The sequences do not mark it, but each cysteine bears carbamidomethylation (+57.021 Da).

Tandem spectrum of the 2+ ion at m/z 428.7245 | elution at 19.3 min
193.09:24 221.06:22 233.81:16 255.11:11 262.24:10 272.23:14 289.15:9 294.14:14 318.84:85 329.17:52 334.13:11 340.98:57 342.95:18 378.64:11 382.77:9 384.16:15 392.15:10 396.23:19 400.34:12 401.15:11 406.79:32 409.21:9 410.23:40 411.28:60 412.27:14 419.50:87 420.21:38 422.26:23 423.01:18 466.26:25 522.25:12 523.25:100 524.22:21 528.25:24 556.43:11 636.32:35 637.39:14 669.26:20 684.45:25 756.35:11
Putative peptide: GYIGHGPR [almost certain, 99%]
PTMs: none; Calculated mass: 855.4351 Da; Cleavages seen: 6 of 7; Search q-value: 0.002; Protein match: Uncharacterized protein YgeY (ygeY, P65809); Position in protein: 67-74; Cleavage: one end was not made by the enzyme
Peak annotations:
193.09 24 a2+
221.06 22 b2+
233.81 16 y4++
255.11 11 y2-NH3+
262.24 10 y5++
272.23 14 y2+
289.15 9 ?
294.14 14 ?
318.84 85 y6++
329.17 52 y3+
334.13 11 b3+
340.98 57 ?
342.95 18 ?
378.64 11 ?
382.77 9 ?
384.16 15 ?
392.15 10 ?
396.23 19 ?
400.34 12 y7++
401.15 11 ?
406.79 32 ?
409.21 9 ?
410.23 40 ?
411.28 60 ?
412.27 14 ?
419.50 87 precursor-H2O++
420.21 38 ?
422.26 23 ?
423.01 18 ?
466.26 25 y4+
522.25 12 ?
523.25 100 y5+
524.22 21 y5+ isotope
528.25 24 b5+
556.43 11 ?
636.32 35 y6+
637.39 14 y6+ isotope
669.26 20 ?
684.45 25 ?
756.35 11 ?

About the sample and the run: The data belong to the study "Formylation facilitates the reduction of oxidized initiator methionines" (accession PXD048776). This one is from Escherichia coli. The proteins had been digested by trypsin. Which fragmentation method? CID. Fragment m/z values are accurate only to about 0.5.